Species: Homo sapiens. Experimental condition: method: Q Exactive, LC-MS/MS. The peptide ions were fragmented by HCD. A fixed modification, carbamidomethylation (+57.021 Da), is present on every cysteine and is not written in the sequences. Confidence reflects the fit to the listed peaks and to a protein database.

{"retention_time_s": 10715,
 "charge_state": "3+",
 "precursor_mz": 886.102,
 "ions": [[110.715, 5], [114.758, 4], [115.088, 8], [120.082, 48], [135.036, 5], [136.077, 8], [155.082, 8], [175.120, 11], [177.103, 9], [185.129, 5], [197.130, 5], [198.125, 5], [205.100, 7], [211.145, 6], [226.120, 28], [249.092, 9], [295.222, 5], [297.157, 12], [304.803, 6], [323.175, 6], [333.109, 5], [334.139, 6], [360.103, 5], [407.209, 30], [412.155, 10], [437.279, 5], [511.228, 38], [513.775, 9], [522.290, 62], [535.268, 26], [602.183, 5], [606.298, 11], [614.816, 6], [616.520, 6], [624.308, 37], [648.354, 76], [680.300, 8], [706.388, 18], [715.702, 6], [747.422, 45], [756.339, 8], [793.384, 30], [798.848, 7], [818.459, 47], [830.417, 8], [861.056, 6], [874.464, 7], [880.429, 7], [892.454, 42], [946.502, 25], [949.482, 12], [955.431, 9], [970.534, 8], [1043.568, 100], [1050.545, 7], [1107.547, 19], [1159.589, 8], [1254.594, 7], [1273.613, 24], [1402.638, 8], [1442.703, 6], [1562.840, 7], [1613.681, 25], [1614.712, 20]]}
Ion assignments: y1 (175.120), y3 (407.209), y4 (535.268), y5 (648.354), y6 (747.422), y7 (818.459), y8 (946.502), y9 (1043.568), y9++ (522.290), y11 (1273.613), y12 (1402.638), b7 (680.300), b8 (793.384), b9 (892.454), b10 (949.482), b12 (1107.547), b13 (1254.594), b16 (1613.681), b19++ (955.431), y9-NH3++ (513.775), prec-NH3+++ (880.429), AL internal (185.129), PQ-CO internal (198.125), PQ internal (226.120), PQA internal (297.157), GFE internal (334.139), EDD internal (360.103), immonium F (120.082)
Best match: ASTHPDALVGTGFEDDPQAVLQTMR 0.99
Mods: none
Elemental formula: C113H178N32O40S
Calculated monoisotopic mass: 2655.2599 Da
Matched intensity: 69%
From protein: Sulfhydryl oxidase 2 (QSOX2, Q6ZRP7)
Position in protein: 443-467
Taxon: Homo sapiens
Neutral mass: 2655.284 Da
Stretches of unproven order: A1-A7, T11-G12, T23-M24